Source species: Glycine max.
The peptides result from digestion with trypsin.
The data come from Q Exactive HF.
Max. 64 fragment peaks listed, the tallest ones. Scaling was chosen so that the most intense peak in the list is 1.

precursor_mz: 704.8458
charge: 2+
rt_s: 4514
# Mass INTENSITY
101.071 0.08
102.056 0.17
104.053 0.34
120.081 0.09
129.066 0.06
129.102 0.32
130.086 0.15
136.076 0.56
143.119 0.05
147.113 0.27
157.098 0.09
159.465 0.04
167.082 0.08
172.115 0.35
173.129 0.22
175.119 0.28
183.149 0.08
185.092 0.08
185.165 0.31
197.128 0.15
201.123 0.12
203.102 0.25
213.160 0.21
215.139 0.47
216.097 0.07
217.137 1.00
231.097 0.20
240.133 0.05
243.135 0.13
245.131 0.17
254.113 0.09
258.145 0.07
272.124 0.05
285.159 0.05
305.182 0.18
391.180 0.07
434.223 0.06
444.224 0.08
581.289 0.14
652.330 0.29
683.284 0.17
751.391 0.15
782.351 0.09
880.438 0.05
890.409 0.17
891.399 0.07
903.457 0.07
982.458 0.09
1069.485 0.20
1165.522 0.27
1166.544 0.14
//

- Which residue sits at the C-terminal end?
  It is lysine (K).

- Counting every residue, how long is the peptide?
  12 amino acid residues.

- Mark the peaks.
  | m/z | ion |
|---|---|
| 147.113 | y_1 |
| 391.180 | y_3 |
| 683.284 | y_5 |
| 782.351 | y_6 |
| 982.458 | y_8 |
| 1069.485 | y_9 |
| 1166.544 | y_10 |
| 243.135 | b_2 |
| 129.102 | y_1-H2O |
| 130.086 | y_1-NH3 |
| 258.145 | y_2-H2O |
| 102.056 | a_1 |
| 215.139 | a_2 |
| 254.113 | int(PSS-H2O) |
| 272.124 | int(PSS) |
| 136.076 | Y immonium |

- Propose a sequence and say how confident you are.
  EIPSSIVYEDEK (very strong, 99%)
Another precursor seems to contribute: MLGNNEVAFESAK [z=2] - b_2 245.131, y_3 305.182, y_4 434.223, y_5 581.289, y_6 652.330, y_7 751.391, y_8 880.438